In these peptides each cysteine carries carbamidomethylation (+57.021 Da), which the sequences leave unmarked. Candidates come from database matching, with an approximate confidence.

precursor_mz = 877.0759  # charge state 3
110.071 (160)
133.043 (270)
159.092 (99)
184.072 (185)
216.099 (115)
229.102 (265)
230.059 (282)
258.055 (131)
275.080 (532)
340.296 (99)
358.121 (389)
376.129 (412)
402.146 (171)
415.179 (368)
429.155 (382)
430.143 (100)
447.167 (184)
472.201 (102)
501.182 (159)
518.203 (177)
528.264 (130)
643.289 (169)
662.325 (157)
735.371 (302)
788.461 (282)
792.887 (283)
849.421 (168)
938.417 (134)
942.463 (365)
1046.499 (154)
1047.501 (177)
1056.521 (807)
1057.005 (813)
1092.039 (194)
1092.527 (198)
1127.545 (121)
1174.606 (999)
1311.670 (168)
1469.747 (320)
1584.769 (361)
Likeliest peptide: CNTAAPMWLN(deam)GTHPSSDEGIVSRK - 90%
Modified residues: deamidation on N10
Chemical formula: C110H173N33O38S2
Calculated monoisotopic mass: 2628.2061 Da
Precursor error: -0.1 ppm
Cleavages seen: 11 of 23
Protein: Uromodulin (UMOD, P07911)
Order not fixed by the main ion series: C1-N2, P6-M7, G11-T12, P14-D17, E18-K24
Fragment annotation:
m/z 788.461: y7
m/z 1174.606: y11
m/z 1311.670: y12
m/z 1469.747: y14
m/z 735.371: y14++
m/z 1584.769: y15
m/z 792.887: y15++
m/z 849.421: y16++
m/z 942.463: y17++
m/z 1056.521: y19++
m/z 1092.039: y20++
m/z 1127.545: y21++
m/z 275.080: b2
m/z 376.129: b3
m/z 447.167: b4
m/z 518.203: b5
m/z 1047.501: y19-H2O++
m/z 258.055: b2-NH3
m/z 358.121: b3-H2O
m/z 429.155: b4-H2O
m/z 430.143: b4-NH3
m/z 501.182: b5-NH3
m/z 133.043: a1
m/z 216.099: int. NT
m/z 229.102: int. PM
m/z 415.179: int. PMW
m/z 528.264: int. PMWL
m/z 643.289: int. PMWLN(deam)
m/z 110.071: imm H
m/z 159.092: imm W

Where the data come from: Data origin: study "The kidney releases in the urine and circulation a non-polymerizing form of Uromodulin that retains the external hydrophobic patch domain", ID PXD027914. Species sampled: Homo sapiens. The sample: material: urine; method: Orbitrap Exploris 480, FAIMS 3 compensation voltages, 180 min gradient. Cleaved with trypsin. Frag. method: HCD.